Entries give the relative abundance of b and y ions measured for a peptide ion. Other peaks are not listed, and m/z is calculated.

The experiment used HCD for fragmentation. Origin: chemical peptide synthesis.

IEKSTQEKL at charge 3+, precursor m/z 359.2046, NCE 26
132.102 12 y1
243.134 8 b2
260.197 22 y2
371.229 10 b3
389.239 12 y3
417.240 38 y7++
472.756 100 b8++
481.761 63 y8++
517.298 6 y4
618.346 10 y5
687.367 8 b6
705.378 61 y6

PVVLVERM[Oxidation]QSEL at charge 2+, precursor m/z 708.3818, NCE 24
132.102 3 y1
197.128 81 b2
261.145 8 y2
296.197 79 b3
348.177 10 y3
409.281 51 b4
470.768 1 b8++
476.235 4 y4
508.349 28 b5
534.797 21 b9++
560.787 1 y9++
578.313 32 b10++
610.321 6 y10++
623.271 6 y5
637.392 11 b6
642.834 100 b11++
659.855 1 y11++
779.372 19 y6
793.493 9 b7
908.414 45 y7
940.528 10 b8
1007.483 53 y8
1068.587 20 b9
1120.567 55 y9
1155.619 26 b10
1219.635 67 y10
1284.662 4 b11
1318.703 5 y11

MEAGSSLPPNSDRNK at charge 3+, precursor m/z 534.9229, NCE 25
147.113 2 y1
209.132 1 y3++
261.090 39 b2
332.127 8 b3
389.149 1 b4
415.709 2 y7++
417.257 2 y3
464.236 48 y8++
476.181 1 b5
520.778 4 y9++
563.213 1 b6
564.294 6 y10++
607.810 7 y11++
619.316 1 y5
636.321 29 y12++
671.839 100 y13++
676.297 2 b7
733.359 1 y6
736.360 28 y14++
830.411 10 y7
927.464 22 y8
1040.548 1 y9

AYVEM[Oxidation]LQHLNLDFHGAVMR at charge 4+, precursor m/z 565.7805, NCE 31
175.119 23 y1
235.108 74 b2
335.676 51 y6++
405.228 4 y3
409.211 73 y7++
466.724 9 y8++
470.575 5 y12+++
476.265 15 y4
523.266 6 y9++
533.286 100 y5
550.956 4 y14+++
580.287 19 y10++
599.968 24 y15+++
642.982 29 y16+++
670.345 41 y6
676.005 55 y17+++
705.359 66 y12++
730.359 4 y18+++
769.388 12 y13++
825.930 15 y14++
899.448 5 y15++
932.441 21 y8
1045.525 4 y9
1159.568 12 y10
1272.652 4 y11

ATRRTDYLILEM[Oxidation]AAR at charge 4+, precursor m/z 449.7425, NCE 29
173.092 5 b2
175.119 24 y1
232.618 2 y4++
246.156 31 y2
297.139 1 y5++
317.193 28 y3
329.193 2 b3
351.188 28 b6++
353.681 1 y6++
432.720 19 b7++
464.229 22 y4
489.262 72 b8++
545.804 100 b9++
586.342 5 b5
593.271 13 y5
602.346 41 b10++
666.867 23 b11++
706.355 3 y6
740.385 1 b12++

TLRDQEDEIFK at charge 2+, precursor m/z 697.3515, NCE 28
147.113 34 y1
215.139 3 b2
294.181 75 y2
371.240 4 b3
407.265 12 y3
429.701 6 b7++
486.267 6 b4
494.223 16 b8++
536.308 21 y4
550.765 4 b9++
590.286 2 y9++
614.326 2 b5
624.299 1 b10++
646.828 1 y10++
651.335 5 y5
743.368 9 b6
780.377 1 y6
858.395 44 b7
908.436 4 y7
987.438 100 b8
1023.463 5 y8
1100.522 96 b9
1179.564 1 y9
1247.590 43 b10

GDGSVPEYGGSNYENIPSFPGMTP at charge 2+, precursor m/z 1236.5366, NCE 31
116.071 13 y1
217.118 30 y2
317.109 4 b4
405.180 5 y4
416.178 4 b5
502.233 100 y5
649.301 13 y6
833.386 36 y8
1526.603 5 b15
1639.687 11 b16

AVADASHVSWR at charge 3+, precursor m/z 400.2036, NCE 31
171.113 42 b2
175.119 24 y1
242.150 1 b3
342.682 72 y5++
361.198 10 y2
386.198 43 y6++
421.717 45 y7++
448.230 87 y3
479.230 47 y8++
514.749 86 y9++
515.246 43 b6
547.299 100 y4
564.283 3 y10++
684.358 52 y5
771.390 40 y6
842.427 23 y7
957.454 10 y8

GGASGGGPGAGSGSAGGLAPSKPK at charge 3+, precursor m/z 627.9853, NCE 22
115.050 2 b2
147.113 1 y1
186.087 20 b3
244.166 3 y2
273.119 32 b4
278.676 4 y5++
314.195 4 y6++
330.141 17 b5
370.737 1 y7++
387.162 9 b6
399.248 2 y8++
427.758 3 y9++
444.184 12 b7
463.277 1 y10++
506.793 1 y11++
535.304 2 y12++
541.237 1 b8
556.345 17 y5
578.820 2 y13++
598.258 1 b9
607.330 16 y14++
627.382 10 y6
642.849 6 y15++
669.295 4 b10
671.360 2 y16++
719.886 56 y17++
740.466 1 y7
748.397 34 y18++
776.908 60 y19++
797.488 2 y8
805.418 100 y20++
848.934 43 y21++
854.509 4 y9
884.453 3 y22++
957.402 1 b14
1142.482 3 b17
1326.603 1 b19

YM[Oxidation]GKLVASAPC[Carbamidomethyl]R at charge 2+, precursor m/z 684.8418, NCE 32
175.119 21 y1
311.106 27 b2
368.127 4 b3
432.202 26 y3
496.222 13 b4
501.282 4 y9++
503.239 18 y4
529.792 13 y10++
590.271 36 y5
603.310 7 y11++
609.307 17 b5
661.309 100 y6
708.375 16 b6
760.377 93 y7
873.461 98 y8
937.481 6 b9
1001.556 5 y9
1058.578 57 y10

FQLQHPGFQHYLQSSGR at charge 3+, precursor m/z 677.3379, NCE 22
136.073 3 Y immonium
276.134 34 b2
389.218 5 b3
474.238 6 y8++
534.263 7 y5
610.802 16 b10++
647.347 25 y6
654.336 21 b5
688.839 79 y12++
692.333 29 b11++
748.875 14 b12++
757.368 47 y13++
810.410 14 y7
812.905 18 b13++
821.398 19 y14++
877.940 100 y15++
947.469 6 y8
1376.671 4 y12

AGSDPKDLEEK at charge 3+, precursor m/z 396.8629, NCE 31
129.066 22 b2
147.113 33 y1
216.098 13 b3
276.155 24 y2
331.125 9 b4
429.732 100 y7++
518.282 6 y4
559.272 28 y10++
633.309 30 y5
761.404 27 y6

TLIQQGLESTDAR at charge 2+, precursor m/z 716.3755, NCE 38
175.119 58 y1
215.139 82 b2
246.156 100 y2
328.223 6 b3
361.183 4 y3
462.231 4 y4
549.263 29 y5
678.305 19 y6
791.389 12 y7
848.411 65 y8
976.469 33 y9
1104.528 32 y10
1217.612 10 y11